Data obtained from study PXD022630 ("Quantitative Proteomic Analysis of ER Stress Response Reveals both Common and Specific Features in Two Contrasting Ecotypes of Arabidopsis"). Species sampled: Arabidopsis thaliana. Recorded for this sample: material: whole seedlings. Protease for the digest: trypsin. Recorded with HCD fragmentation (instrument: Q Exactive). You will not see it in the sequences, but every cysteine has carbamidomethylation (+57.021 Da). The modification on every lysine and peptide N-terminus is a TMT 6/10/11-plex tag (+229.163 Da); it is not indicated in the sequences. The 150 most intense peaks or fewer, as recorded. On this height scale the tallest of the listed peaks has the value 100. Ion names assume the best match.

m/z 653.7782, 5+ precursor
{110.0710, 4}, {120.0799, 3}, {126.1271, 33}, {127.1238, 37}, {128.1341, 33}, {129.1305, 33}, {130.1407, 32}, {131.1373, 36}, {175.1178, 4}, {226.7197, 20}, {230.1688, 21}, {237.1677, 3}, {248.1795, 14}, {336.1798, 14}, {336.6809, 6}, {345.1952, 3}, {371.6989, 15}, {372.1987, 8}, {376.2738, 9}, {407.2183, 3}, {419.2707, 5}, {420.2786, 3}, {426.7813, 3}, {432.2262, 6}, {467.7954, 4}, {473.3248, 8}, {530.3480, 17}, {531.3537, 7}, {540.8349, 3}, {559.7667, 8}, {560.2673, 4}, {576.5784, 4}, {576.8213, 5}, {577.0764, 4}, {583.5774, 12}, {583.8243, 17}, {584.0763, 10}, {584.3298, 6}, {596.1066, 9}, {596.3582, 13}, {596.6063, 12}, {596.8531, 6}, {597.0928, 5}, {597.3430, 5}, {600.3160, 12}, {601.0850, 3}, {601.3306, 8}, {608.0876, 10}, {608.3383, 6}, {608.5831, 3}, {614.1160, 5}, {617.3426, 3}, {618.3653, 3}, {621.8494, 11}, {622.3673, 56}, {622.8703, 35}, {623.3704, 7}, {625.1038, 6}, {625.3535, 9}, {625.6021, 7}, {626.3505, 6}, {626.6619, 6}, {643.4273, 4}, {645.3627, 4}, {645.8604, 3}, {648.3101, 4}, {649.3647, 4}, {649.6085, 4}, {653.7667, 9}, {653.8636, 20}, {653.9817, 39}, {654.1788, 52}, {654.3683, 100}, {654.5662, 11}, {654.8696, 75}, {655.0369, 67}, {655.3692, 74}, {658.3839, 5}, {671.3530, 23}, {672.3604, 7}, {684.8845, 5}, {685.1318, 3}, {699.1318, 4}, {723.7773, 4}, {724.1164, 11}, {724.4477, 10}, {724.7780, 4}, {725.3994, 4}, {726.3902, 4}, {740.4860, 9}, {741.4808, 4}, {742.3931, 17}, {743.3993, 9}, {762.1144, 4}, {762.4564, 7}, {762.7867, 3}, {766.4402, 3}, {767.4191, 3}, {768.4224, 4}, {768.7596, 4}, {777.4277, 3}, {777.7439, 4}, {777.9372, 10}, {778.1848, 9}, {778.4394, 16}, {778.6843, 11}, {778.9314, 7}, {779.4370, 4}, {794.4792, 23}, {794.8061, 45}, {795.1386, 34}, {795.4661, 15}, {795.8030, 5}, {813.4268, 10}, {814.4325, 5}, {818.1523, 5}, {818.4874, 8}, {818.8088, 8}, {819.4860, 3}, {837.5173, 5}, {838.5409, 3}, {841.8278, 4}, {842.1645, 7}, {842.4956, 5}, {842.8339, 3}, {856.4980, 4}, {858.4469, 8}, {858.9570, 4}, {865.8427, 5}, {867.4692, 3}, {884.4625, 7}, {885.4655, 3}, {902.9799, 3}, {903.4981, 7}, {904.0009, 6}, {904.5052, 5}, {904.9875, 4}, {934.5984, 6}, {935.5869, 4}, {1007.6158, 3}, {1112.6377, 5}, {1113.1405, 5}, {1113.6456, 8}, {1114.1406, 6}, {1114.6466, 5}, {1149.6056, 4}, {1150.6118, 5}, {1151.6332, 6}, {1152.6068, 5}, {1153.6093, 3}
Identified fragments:
126.1271  reporter ion
127.1238  reporter ion
128.1341  reporter ion
129.1305  reporter ion
130.1407  reporter ion
131.1373  reporter ion
230.1688  whole tag
237.1677  y2^2
345.1952  b1
376.2738  y1
419.2707  y6^2
432.2262  b2
467.7954  y7^2
473.3248  y2
530.3480  y3
531.3537  y3 iso1
600.3160  b4
643.4273  y4
671.3530  b5
672.3604  b5 iso1
740.4860  y5
741.4808  y5 iso1
742.3931  b6
743.3993  b6 iso1
762.1144  y16^3
762.4564  y16^3 iso1
762.7867  y16^3 iso2
794.4792  y17^3
794.8061  y17^3 iso1
795.1386  y17^3 iso2
795.4661  y17^3 iso3
813.4268  b7
814.4325  b7 iso1
818.1523  y18^3
818.4874  y18^3 iso1
818.8088  y18^3 iso2
841.8278  y19^3
842.1645  y19^3 iso1
842.4956  y19^3 iso2
842.8339  y19^3 iso3
884.4625  b8
885.4655  b8 iso1
934.5984  y7
935.5869  y7 iso1
Peptide: DSPAAAAAPDGATATKPKPPPIGPK + a sodium ion in place of a proton (+21.982 Da) (site open)
Conf.: fairly confident
Measured neutral mass: 3263.855 Da